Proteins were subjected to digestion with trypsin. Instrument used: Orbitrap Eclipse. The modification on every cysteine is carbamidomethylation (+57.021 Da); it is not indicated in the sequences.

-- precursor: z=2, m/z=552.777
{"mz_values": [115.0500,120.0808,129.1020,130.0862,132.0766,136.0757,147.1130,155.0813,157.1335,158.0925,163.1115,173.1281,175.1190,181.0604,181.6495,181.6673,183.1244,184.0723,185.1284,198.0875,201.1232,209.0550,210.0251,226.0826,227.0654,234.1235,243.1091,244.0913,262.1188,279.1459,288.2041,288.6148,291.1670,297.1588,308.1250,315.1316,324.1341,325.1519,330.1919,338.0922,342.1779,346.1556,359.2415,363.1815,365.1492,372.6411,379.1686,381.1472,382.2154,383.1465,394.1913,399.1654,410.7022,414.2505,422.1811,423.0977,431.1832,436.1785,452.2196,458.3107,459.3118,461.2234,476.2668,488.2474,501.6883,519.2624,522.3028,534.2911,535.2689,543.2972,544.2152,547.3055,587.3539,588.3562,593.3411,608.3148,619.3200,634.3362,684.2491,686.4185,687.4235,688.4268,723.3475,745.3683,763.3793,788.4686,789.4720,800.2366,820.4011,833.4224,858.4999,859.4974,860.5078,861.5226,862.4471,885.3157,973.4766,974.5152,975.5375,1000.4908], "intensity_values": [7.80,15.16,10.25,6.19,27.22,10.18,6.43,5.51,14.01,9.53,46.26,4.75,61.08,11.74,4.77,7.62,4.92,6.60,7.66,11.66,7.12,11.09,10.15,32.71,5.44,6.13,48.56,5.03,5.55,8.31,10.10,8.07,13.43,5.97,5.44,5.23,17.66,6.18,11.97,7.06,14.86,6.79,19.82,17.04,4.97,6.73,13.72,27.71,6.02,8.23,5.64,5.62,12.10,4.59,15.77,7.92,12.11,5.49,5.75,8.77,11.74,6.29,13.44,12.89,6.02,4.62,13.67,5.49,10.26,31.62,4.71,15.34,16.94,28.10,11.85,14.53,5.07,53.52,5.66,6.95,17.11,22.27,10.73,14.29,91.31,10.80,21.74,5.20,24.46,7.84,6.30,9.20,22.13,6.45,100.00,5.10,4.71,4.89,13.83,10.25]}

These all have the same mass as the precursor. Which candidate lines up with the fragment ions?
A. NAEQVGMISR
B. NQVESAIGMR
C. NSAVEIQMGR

B, peptide NQVESAIGMR. Looking at matched b and y ions, we get 2 for A, 9 for B and 2 for C.

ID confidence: 99%
Matched peaks:
  158.0925 y1-NH3
  175.1190 y1
  226.0826 b2-NH3
  243.1091 b2
  325.1519 b3-NH3
  342.1779 b3
  346.1556 y3-NH3
  363.1815 y3
  476.2668 y4
  547.3055 y5
  634.3362 y6
  745.3683 y7-H2O
  763.3793 y7
  862.4471 y8
  973.4766 y9-NH3
Likely co-fragmented peptide: QDATVEVAIR (2+, m/z 551.30): b2 244.0913, y2 288.2041, b3 315.1316, y3 359.2415, y4 458.3107, y5 587.3539, y6 686.4185